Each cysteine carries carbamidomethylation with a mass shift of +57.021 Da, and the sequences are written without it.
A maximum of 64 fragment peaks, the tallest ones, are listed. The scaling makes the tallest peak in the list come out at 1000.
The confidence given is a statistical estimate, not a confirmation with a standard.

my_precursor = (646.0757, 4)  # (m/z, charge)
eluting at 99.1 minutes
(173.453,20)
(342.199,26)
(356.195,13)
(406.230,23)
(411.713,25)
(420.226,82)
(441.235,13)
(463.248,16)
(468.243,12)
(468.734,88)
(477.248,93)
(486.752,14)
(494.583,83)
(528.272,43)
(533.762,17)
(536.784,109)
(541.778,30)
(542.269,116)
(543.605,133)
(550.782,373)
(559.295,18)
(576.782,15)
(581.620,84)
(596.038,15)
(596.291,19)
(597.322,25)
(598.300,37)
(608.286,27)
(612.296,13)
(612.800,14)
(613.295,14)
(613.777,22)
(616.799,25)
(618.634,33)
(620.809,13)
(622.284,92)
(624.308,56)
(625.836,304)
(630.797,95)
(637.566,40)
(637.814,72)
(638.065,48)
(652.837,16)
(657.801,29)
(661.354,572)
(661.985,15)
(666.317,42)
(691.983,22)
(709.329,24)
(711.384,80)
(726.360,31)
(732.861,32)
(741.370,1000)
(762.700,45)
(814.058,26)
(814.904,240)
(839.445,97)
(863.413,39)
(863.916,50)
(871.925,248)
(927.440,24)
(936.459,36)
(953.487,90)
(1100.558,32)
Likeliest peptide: LAHEFLQNFCAGNQQNQALLHK
ID confidence: probable
Could also be: nothing close
Elemental formula: C113H173N35O33S
Precursor error: +3.1 ppm
Intensity explained: 84%
Bonds covered: 8 of 21
From protein: Inositol 1,4,5-trisphosphate-gated calcium channel ITPR1 (Itpr1, P11881)
Position in protein: 1236-1257
Protein's organism: Mus musculus
Identified fragments:
(173.453,20) unknown
(342.199,26) unknown
(356.195,13) b(6)++
(406.230,23) unknown
(411.713,25) b(7)-NH3++
(420.226,82) b(7)++
(441.235,13) y(12)+++
(463.248,16) unknown
(468.243,12) b(8)-H2O++
(468.734,88) b(8)-NH3++
(477.248,93) b(8)++
(486.752,14) unknown
(494.583,83) y(13)+++
(528.272,43) unknown
(533.762,17) unknown
(536.784,109) unknown
(541.778,30) b(9)-H2O++
(542.269,116) b(9)-NH3++
(543.605,133) y(14)+++
(550.782,373) b(9)++
(559.295,18) unknown
(576.782,15) unknown
(581.620,84) y(15)+++
(596.038,15) unknown
(596.291,19) unknown
(597.322,25) y(10)++
(598.300,37) b(5)
(608.286,27) unknown
(612.296,13) unknown
(612.800,14) unknown
(613.295,14) unknown
(613.777,22) unknown
(616.799,25) unknown
(618.634,33) unknown
(620.809,13) unknown
(622.284,92) b(10)-NH3++
(624.308,56) y(16)+++
(625.836,304) y(11)++
(630.797,95) b(10)++
(637.566,40) unknown
(637.814,72) unknown
(638.065,48) unknown
(652.837,16) y(12)-NH3++
(657.801,29) b(11)-NH3++
(661.354,572) y(12)++
(661.985,15) unknown
(666.317,42) b(11)++
(691.983,22) unknown
(709.329,24) unknown
(711.384,80) b(6)
(726.360,31) unknown
(732.861,32) y(13)-NH3++
(741.370,1000) y(13)++
(762.700,45) unknown
(814.058,26) unknown
(814.904,240) y(14)++
(839.445,97) b(7)
(863.413,39) y(15)-NH3++
(863.916,50) y(15)-NH3++ M+1
(871.925,248) y(15)++
(927.440,24) y(16)-NH3++
(936.459,36) b(8)-NH3
(953.487,90) b(8)
(1100.558,32) b(9)

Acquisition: Species sampled: Mus musculus. Sample details: run type: fraction series; strain: C57BL/6; material: cerebellum; extract: synaptosome fraction; treatment: DSSO cross-linking; fraction: SCX fraction 19. enzyme=trypsin. Acquisition: CID on LTQ Orbitrap Elite.